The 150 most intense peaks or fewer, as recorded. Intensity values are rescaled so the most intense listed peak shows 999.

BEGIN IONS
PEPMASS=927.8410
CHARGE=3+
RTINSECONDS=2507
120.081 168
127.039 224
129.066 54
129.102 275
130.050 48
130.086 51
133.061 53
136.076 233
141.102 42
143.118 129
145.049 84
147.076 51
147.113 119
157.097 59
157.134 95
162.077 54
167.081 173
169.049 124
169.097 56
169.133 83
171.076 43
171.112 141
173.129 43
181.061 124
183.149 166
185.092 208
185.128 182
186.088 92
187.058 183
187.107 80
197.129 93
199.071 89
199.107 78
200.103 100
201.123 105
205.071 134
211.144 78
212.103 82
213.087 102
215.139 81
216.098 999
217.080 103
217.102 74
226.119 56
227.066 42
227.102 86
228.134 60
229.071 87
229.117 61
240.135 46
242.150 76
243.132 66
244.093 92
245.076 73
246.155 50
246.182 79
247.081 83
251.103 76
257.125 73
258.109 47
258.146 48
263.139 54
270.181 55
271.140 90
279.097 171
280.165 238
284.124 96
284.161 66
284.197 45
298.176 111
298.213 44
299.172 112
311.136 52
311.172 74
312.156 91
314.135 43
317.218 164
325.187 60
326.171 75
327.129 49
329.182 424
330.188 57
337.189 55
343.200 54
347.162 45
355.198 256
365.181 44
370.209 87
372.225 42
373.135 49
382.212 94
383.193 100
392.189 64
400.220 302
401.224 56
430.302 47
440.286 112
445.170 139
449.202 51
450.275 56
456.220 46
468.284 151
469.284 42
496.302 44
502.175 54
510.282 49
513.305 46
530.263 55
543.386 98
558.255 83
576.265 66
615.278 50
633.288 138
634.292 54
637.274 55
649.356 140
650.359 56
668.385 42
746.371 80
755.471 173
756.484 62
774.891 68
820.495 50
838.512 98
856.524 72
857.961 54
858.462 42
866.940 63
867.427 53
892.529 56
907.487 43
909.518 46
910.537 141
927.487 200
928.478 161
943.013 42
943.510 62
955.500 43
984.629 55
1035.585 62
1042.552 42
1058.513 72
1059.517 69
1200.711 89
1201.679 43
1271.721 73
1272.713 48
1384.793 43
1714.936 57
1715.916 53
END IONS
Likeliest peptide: SQIALGQAQAVSNELASEKTPDLIAVK (fairly high)
PTMs: none
Molecular formula: C120H205N33O42
Theoretical neutral mass: 2780.4920 Da
Error: +3.3 ppm
Share of listed intensity explained: 32%
Backbone bonds with an ion: 13 of 26
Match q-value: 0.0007
Interpreted peaks: 129.102: y1-18; 130.086: y1-17; 147.113: y1; 199.071: b2-17; 216.098: b2; 217.102: b2 isotope; 240.135: internal-AVS-18; 242.150: internal-ALG; 246.182: y2; 257.125: internal-GQA; 258.146: internal-AVS; 271.140: internal-AQA; 284.197: internal-IAV; 298.213: internal-IAL; 299.172: internal-LGQ; 311.172: b3-18; 312.156: b3-17; 314.135: internal-TPD; 317.218: y3; 326.171: internal-PDL; 329.182: b3; 330.188: b3 isotope; 370.209: internal-ALGQ; 372.225: a4; 382.212: b4-18; 383.193: b4-17; 400.220: b4; 401.224: b4 isotope; 430.302: y4; 513.305: b5; 543.386: y5; 755.471: y7; 857.961: y16^2+; 858.462: y16^2+ isotope; 943.013: y18^2+; 943.510: y18^2+ isotope; 1271.721: y12; 1714.936: y16

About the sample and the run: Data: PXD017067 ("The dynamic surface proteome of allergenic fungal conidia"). Sample conditions: organism: Alternaria alternata; material: resting conidia. Protease: trypsin. Mass spectrometer used: Q Exactive.